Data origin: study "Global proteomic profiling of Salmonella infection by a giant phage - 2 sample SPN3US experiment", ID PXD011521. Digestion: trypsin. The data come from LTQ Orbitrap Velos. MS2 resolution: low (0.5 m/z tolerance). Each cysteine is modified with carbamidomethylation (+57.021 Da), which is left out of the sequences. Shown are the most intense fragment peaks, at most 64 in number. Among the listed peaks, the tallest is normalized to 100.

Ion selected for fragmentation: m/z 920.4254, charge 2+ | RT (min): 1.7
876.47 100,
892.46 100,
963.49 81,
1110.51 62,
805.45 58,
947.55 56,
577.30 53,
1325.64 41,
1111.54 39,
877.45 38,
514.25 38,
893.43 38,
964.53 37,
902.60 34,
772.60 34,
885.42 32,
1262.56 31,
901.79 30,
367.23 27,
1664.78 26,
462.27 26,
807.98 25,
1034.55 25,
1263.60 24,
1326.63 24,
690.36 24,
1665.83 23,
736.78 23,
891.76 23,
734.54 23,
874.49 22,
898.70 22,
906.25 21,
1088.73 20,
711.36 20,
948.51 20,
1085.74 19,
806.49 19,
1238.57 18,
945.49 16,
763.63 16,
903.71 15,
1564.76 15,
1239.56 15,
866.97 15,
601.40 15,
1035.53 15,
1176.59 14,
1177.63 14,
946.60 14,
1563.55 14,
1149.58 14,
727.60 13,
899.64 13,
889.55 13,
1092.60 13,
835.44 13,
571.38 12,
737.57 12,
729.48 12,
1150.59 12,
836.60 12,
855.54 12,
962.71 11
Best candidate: not identified